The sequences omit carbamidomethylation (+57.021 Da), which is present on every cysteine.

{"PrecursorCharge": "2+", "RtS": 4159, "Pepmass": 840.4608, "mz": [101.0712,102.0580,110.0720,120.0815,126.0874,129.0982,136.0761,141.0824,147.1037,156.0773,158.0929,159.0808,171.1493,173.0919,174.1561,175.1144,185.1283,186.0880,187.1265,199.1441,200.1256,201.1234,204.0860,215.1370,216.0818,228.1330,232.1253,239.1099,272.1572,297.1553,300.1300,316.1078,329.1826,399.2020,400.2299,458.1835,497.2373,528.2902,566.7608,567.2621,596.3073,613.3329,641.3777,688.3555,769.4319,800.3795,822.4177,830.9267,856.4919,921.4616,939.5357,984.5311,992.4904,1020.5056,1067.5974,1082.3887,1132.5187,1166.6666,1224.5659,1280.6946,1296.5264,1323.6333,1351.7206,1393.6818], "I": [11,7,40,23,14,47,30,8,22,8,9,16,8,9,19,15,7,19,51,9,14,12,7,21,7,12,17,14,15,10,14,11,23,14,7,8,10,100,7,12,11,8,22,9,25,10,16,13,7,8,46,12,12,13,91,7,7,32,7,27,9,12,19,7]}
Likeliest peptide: TINANVQVAQLPAQGR (high, 99%)
Molecular formula: C71H122N24O23 | Theoretical neutral mass: 1678.9115 Da | Bond coverage: 9 of 15 | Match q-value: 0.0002 | From protein: Neutrophil elastase (ELANE, P08246) | Taxon: Homo sapiens | Neutral mass: 1678.907 Da
Labelled peaks:
101.07	imm(Q)
158.09	y1-NH3+
215.14	b2+
297.16	internal PAQ
300.13	internal NAN
329.18	b3+
399.20	internal NANV
497.24	b5-NH3+
528.29	y5+
596.31	b6-NH3+
613.33	b6+
641.38	y6+
769.43	y7+
939.54	y9+
1067.60	y10+
1166.67	y11+
1280.69	y12+

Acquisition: Taxon: Homo sapiens. Experimental condition: material: saliva. The protease used was trypsin. Instrument of acquisition: Q Exactive.